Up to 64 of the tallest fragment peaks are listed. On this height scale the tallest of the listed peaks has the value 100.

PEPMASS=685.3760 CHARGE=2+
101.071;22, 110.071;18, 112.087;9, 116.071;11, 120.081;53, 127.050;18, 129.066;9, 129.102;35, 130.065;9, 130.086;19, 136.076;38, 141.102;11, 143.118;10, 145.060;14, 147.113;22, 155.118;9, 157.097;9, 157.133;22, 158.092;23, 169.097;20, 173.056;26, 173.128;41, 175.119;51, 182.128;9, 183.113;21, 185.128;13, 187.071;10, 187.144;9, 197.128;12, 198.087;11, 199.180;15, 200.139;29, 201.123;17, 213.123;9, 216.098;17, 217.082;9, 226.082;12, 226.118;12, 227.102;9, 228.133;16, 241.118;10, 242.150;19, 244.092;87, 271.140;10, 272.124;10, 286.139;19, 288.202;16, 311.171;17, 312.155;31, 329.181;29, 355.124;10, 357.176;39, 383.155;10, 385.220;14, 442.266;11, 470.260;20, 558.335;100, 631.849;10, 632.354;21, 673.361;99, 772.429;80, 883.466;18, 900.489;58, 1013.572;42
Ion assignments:
Imm-Q	101.071
Imm-R-NH3	112.087
internal GV-CO	129.102
a2	145.060
internal GV	157.097
internal AL-CO	157.133
y1-NH3	158.092
b2	173.056
y1	175.119
internal AL	185.128
internal DA	187.071
internal QV-CO	200.139
a3	216.098
b3-H2O	226.082
internal QV	228.133
internal LQ	242.150
b3	244.092
internal GVN	271.140
internal VN[Deamidated]G	272.124
y2	288.202
a4	329.181
b4	357.176
y3-NH3	385.220
a5	442.266
b5	470.260
y5	558.335
y6	673.361
y7	772.429
y8-NH3	883.466
y8	900.489
y9	1013.572
Proposed sequence: GDALLQVN[Deamidated]GVNLR
Assignment confidence: confident, 99%
Modifications: deamidation on N8
Formula: C58H100N18O20
Calculated mass: 1368.7361 Da
Error: +1.0 ppm
Backbone bonds with an ion: 9 of 12
Source protein: BMA-DLG-1 (Bma-dlg-1, A0A0I9N4K6)
Species: Brugia malayi
Residues whose order the peaks leave open: G1-D2, G9-N11

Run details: The origin of the sample is Brugia malayi. Experimental condition: material: microfilariae; time: microfilariae; treatment: PNGase F deglycosylation in 18O water; extract: total tryptic peptides (no enrichment). The digesting enzyme was trypsin. Acquisition: HCD on Q Exactive.